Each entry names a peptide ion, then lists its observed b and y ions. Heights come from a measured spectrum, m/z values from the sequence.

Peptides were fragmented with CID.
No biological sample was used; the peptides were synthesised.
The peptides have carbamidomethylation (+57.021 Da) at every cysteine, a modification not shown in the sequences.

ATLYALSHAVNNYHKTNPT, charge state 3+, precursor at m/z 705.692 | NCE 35
217.12/7% (y2)
280.66/1% (y5^2+)
286.18/2% (b3)
331.16/1% (y3)
349.19/4% (y6^2+)
429.23/3% (b8^2+)
430.72/8% (y7^2+)
432.21/2% (y4)
449.24/3% (b4)
464.75/1% (b9^2+)
487.74/4% (y8^2+)
514.28/1% (b10^2+)
520.28/6% (b5)
544.76/13% (y9^2+)
560.30/11% (y5)
571.30/4% (b11^2+)
594.29/4% (y10^2+)
628.33/19% (b12^2+)
629.81/8% (y11^2+)
633.36/5% (b6)
697.36/19% (y6)
698.34/12% (y12^2+)
720.39/1% (b7)
741.86/43% (y13^2+)
778.39/8% (b14^2+)
798.40/54% (y14^2+)
833.92/83% (y15^2+)
842.43/8% (b15^2+)
857.45/3% (b8)
860.43/6% (y7)
892.96/8% (b16^2+)
915.45/100% (y16^2+)
928.49/11% (b9)
949.98/66% (b17^2+)
971.99/27% (y17^2+)
974.47/4% (y8)
998.51/2% (b18^2+)
1022.52/2% (y18^2+)
1027.56/12% (b10)
1088.51/5% (y9)
1141.60/4% (b11)
1187.58/2% (y10)
1255.64/3% (b12)
1258.62/1% (y11)
1395.68/1% (y12)
1418.71/2% (b13)
1555.77/1% (b14)

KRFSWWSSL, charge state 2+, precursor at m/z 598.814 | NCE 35
219.13/10% (y2)
285.20/9% (b2)
306.17/5% (y3)
353.20/1% (b5^2+)
432.27/9% (b3)
446.23/13% (b6^2+)
489.75/19% (b7^2+)
492.25/12% (y4)
519.30/28% (b4)
533.27/100% (b8^2+)
534.77/3% (y8^2+)
678.32/3% (y5)
705.38/37% (b5)
765.36/1% (y6)
891.46/38% (b6)
912.43/10% (y7)
978.49/9% (b7)
1065.53/3% (b8)
1068.53/10% (y8)

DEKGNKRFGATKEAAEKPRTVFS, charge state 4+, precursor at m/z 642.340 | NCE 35
187.09/1% (b3^2+)
245.08/2% (b2)
253.12/3% (y2)
278.83/1% (y7^3+)
305.17/1% (y5^2+)
321.85/1% (y8^3+)
344.85/1% (b9^3+)
352.19/1% (y3)
368.52/1% (b10^3+)
369.20/1% (y10^3+)
373.17/1% (b3)
402.21/1% (b11^3+)
412.22/1% (y11^3+)
414.72/1% (b7^2+)
417.75/3% (y7^2+)
430.19/1% (b4)
444.91/1% (b12^3+)
454.92/2% (y12^3+)
482.27/4% (y8^2+)
487.92/2% (b13^3+)
488.25/2% (b8^2+)
511.60/4% (b14^3+)
512.28/2% (y14^3+)
517.79/3% (y9^2+)
531.29/3% (y15^3+)
535.28/6% (b15^3+)
544.24/5% (b5)
553.30/13% (y10^2+)
578.29/11% (b16^3+)
580.31/16% (y16^3+)
602.81/5% (b11^2+)
609.34/100% (y5)
617.82/8% (y11^2+)
620.99/46% (b17^3+)
653.34/1% (b18^3+)
666.85/8% (b12^2+)
672.33/3% (b6)
675.04/3% (y18^3+)
681.87/5% (y12^2+)
705.37/3% (b19^3+)
706.39/43% (y6)
731.38/11% (b13^2+)
732.06/45% (y20^3+)
732.40/45% (y13^2+)
739.06/2% (b20^3+)
766.89/8% (b14^2+)
767.91/5% (y14^2+)
774.76/29% (y21^3+)
796.43/5% (y15^2+)
802.41/8% (b15^2+)
817.77/1% (y22^3+)
828.43/1% (b7)
834.48/8% (y7)
866.93/19% (b16^2+)
869.96/4% (y16^2+)
963.53/6% (y8)
975.50/1% (b8)
979.51/1% (b18^2+)
1032.52/1% (b9)
1034.56/2% (y9)
1057.56/1% (b19^2+)
1069.08/1% (y19^2+)
1097.59/1% (y20^2+)
1103.56/1% (b10)
1105.60/2% (y10)
1108.08/1% (b20^2+)
1157.62/1% (b21^2+)
1161.64/1% (y21^2+)
1231.15/1% (b22^2+)
1234.64/1% (y11)
1362.74/1% (y12)
1461.74/1% (b13)
1532.78/1% (b14)

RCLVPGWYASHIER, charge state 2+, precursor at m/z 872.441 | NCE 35
304.16/5% (y2)
317.14/3% (b2)
417.25/3% (y3)
430.22/13% (b3)
435.23/3% (b7^2+)
438.22/3% (y7^2+)
529.29/47% (b4)
531.26/1% (y8^2+)
552.28/3% (b9^2+)
554.30/8% (y4)
608.30/10% (y10^2+)
626.34/6% (b5)
641.34/5% (y5)
657.83/5% (y11^2+)
664.32/17% (b11^2+)
683.37/10% (b6)
712.37/14% (y6)
714.38/3% (y12^2+)
785.39/22% (b13^2+)
794.39/17% (y13^2+)
875.44/1% (y7)
1032.51/15% (b8)
1061.52/6% (y8)
1103.55/19% (b9)
1118.54/4% (y9)
1190.58/30% (b10)
1215.59/100% (y10)
1314.66/14% (y11)
1327.64/10% (b11)
1427.74/17% (y12)
1440.72/4% (b12)
1569.76/52% (b13)
1587.77/29% (y13)